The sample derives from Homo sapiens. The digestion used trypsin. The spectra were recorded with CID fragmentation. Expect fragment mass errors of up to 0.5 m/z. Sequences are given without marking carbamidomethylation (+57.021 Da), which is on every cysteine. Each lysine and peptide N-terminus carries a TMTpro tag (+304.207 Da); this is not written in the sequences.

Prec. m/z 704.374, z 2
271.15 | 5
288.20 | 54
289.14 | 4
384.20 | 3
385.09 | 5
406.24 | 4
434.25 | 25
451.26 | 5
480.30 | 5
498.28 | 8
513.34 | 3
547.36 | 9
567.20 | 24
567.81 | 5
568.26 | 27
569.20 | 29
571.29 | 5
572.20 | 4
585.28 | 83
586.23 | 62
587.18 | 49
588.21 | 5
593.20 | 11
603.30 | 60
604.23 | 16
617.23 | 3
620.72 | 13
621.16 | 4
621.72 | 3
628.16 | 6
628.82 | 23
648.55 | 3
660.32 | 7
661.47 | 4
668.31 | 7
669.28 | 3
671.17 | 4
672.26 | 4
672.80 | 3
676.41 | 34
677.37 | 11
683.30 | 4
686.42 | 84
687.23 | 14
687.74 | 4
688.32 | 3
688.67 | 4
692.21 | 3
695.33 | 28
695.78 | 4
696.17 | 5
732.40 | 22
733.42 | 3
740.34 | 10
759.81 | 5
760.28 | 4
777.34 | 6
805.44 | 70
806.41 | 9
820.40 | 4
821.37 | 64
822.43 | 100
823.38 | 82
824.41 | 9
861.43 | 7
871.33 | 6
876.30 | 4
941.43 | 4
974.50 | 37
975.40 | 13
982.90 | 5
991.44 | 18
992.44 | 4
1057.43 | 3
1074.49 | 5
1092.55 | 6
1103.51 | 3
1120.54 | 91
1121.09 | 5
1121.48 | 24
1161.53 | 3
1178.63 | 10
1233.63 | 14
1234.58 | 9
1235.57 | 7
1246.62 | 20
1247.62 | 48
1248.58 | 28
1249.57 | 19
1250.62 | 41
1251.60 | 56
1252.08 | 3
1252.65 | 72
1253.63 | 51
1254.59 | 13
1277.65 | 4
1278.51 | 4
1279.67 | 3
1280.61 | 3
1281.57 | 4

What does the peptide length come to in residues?
8 amino acid residues.

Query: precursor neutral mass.
1406.733 Da = 2 × (m/z − 1.00728).

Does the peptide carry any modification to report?
Negative.

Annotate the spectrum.
- 271.15: y2-NH3
- 288.20: y2
- 406.24: a1
- 434.25: b1
- 547.36: b2
- 603.30: y4
- 604.23: y4 isotope
- 676.41: b3
- 677.37: b3 isotope
- 695.33: p-H2O++
- 732.40: y5
- 733.42: y5 isotope
- 805.44: b4
- 806.41: b4 isotope
- 861.43: y6
- 974.50: y7
- 975.40: y7 isotope
- 991.44: b5
- 992.44: b5 isotope
- 1092.55: a6
- 1120.54: b6
- 1233.63: b7
- 1234.58: b7 isotope

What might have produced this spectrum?
ELEEWELR
Match probability: 99%